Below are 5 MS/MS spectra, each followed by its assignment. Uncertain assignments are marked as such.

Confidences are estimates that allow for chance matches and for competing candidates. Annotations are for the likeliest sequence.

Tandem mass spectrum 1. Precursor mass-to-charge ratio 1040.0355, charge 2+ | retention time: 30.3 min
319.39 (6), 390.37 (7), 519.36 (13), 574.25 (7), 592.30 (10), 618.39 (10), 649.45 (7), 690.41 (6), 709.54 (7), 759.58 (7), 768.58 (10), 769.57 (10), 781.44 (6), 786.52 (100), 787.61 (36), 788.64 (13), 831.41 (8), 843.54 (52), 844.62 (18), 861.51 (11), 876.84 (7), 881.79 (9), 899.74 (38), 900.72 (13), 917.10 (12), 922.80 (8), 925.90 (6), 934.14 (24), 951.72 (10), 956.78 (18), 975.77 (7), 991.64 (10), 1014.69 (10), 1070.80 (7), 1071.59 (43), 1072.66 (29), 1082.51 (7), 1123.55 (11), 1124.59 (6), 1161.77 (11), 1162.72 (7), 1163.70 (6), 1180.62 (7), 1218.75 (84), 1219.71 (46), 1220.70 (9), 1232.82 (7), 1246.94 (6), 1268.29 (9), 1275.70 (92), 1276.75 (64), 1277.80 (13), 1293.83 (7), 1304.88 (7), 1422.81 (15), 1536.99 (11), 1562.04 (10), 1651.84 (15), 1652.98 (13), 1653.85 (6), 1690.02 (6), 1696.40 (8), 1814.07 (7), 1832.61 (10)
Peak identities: {"319.39": "y3 +ATK", "390.37": "y4 +A", "519.36": "y5 +E", "618.39": "y6 +V", "786.52": "y8 +PA", "899.74": "y9 +L", "1071.59": "y10 +D(cam)", "1218.75": "y11 +F", "1275.70": "y12 +G", "1422.81": "y13 +F", "1536.99": "y14 +N", "1651.84": "y15 +D", "934.14": "y17++ +SQ", "861.51": "b8", "1180.62": "b10 +FD(cam)", "1293.83": "b11 +L", "1690.02": "b15", "768.58": "y8-H2O", "843.54": "b8-H2O", "1814.07": "b17-H2O", "787.61": "y8 iso1", "844.62": "b8-H2O iso1", "900.72": "y9 iso1", "1072.66": "y10 iso1", "1219.71": "y11 iso1", "1276.75": "y12 iso1", "1652.98": "y15 iso1"}
Putative IDs:
1. LVSQDNFGFD(cam)LPAVEAATK (0.70)

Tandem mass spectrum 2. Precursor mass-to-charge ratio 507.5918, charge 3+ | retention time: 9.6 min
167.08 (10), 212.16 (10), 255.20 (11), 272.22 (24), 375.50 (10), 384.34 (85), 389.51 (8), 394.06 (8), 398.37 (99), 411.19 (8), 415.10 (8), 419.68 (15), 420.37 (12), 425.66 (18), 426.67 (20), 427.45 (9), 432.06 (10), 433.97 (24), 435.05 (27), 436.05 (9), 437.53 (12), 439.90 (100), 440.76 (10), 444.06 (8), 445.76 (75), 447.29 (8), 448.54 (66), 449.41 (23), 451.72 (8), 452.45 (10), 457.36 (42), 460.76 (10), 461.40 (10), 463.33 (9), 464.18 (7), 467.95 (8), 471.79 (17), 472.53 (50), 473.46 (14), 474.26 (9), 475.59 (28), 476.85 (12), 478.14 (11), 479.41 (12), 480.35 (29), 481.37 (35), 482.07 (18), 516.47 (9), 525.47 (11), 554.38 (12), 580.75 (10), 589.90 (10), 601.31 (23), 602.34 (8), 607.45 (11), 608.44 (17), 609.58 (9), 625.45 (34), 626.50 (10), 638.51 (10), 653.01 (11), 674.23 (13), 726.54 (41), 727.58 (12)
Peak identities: {"272.22": "y2 +PR", "625.45": "y5 +QPK", "726.54": "y6 +T", "460.76": "y7++ +H(cam)", "525.47": "y8++ +E", "589.90": "y9++ +E", "445.76": "y10+++ +R", "601.31": "b5", "398.37": "b6++ +H(cam)", "448.54": "b7++ +T", "255.20": "y2-NH3", "479.41": "y4-H2O", "480.35": "y4-NH3", "607.45": "y5-H2O", "608.44": "y5-NH3", "439.90": "b7-H2O++ or y10-H2O+++", "602.34": "b5 iso1", "609.58": "y5-NH3 iso1", "626.50": "y5 iso1", "727.58": "y6 iso1"}
Putative IDs:
1. ADREEH(cam)TQPKPR (0.70)

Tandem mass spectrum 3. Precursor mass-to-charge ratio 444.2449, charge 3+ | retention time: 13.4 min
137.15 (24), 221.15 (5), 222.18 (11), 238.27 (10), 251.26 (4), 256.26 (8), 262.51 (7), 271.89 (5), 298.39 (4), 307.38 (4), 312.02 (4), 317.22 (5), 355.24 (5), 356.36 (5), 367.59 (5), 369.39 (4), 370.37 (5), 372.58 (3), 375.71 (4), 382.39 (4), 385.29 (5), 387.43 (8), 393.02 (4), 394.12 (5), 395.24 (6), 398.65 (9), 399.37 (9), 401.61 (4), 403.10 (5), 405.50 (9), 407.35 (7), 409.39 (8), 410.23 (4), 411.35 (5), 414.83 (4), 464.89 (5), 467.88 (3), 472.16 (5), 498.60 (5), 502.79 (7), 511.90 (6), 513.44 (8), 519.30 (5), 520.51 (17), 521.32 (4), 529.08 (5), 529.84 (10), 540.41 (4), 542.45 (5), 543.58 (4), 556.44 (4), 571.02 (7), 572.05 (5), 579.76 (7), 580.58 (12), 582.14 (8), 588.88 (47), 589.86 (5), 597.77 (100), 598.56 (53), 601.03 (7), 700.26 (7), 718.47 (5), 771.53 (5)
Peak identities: {"405.50": "y3 +NK(+8)K(+8)", "542.45": "y4 +H", "597.77": "y9++", "403.10": "b3 +K(+8)HE", "718.47": "b5 +WE", "588.88": "b9++", "137.15": "y1-H2O", "520.51": "y8-H2O++ or b8++"}
Putative IDs:
1. K(+8)HEWEAHNK(+8)K(+8) (0.99)

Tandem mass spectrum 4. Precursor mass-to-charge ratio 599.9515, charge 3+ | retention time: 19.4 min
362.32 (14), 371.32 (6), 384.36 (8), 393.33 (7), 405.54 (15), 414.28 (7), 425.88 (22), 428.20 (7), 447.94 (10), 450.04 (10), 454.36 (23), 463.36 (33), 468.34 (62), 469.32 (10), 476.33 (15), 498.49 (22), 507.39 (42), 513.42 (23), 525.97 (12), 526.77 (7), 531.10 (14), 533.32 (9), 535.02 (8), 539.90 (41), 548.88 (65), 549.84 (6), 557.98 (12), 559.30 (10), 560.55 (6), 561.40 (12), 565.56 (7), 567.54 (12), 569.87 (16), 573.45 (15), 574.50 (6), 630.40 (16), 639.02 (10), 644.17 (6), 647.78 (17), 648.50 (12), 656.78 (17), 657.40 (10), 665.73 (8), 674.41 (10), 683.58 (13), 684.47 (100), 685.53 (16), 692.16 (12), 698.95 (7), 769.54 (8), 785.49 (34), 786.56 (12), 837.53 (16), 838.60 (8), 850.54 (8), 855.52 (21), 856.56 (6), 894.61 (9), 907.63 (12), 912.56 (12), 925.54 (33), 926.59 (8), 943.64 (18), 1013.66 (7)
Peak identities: {"371.32": "y3 +SEK(+8)", "468.34": "y4 +P", "684.47": "y6 +SE", "785.49": "y7 +T", "393.33": "y7++", "943.64": "y9 +GT", "855.52": "b7", "912.56": "b8 +G", "1013.66": "b9 +T", "507.39": "b9++", "557.98": "b10++ +T", "463.36": "y9-H2O++", "362.32": "b3-H2O", "476.33": "b4-H2O", "674.41": "b6-H2O", "837.53": "b7-H2O", "447.94": "b8-H2O++", "498.49": "b9-H2O++", "548.88": "b10-H2O++", "469.32": "y4 iso1", "685.53": "y6 iso1", "786.56": "y7 iso1", "838.60": "b7-H2O iso1", "856.56": "b7 iso1"}
Putative IDs:
1. ELHNTPYGTTSEPSEK(+8) (0.80)

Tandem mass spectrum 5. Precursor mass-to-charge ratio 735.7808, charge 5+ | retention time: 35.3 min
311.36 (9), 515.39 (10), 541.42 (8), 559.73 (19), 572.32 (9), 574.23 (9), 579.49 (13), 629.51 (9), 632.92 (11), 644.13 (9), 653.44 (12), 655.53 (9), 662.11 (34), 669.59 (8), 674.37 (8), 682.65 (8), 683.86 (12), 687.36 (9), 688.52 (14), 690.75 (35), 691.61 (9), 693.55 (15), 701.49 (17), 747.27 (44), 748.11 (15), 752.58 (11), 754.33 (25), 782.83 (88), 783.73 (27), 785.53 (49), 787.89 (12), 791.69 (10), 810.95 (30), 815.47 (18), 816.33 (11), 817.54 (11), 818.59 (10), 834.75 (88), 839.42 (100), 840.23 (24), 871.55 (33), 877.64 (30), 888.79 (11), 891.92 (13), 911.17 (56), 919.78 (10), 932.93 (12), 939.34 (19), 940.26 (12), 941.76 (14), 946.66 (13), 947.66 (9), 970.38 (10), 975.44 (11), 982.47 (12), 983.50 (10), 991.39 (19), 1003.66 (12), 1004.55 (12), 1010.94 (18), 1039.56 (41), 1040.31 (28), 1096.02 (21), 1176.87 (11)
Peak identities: {"572.32": "y4", "629.51": "y5 +G", "632.92": "y10++", "690.75": "y11++ +D", "747.27": "y12++ +I", "888.79": "y15++ +VLA", "939.34": "y16++ +T", "1003.66": "y17++ +E", "669.59": "y17+++", "785.53": "y20+++ +YIA", "688.52": "b6", "662.11": "b11++"}
Putative IDs:
1. KDTLTEEETQFYIAETVLAIDSIH(cam)QLGFIHR (0.55)
2. KDTLTEEETQFYIAETVLAIDSIHQLGFIH(cam)R (0.10)
Localization is not certain.

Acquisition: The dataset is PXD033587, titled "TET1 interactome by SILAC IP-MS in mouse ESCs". The sample was sourced from Mus musculus. The proteins underwent trypsin digestion. Instrument: LTQ Orbitrap Velos, CID. MS2 resolution: low (0.5 m/z tolerance).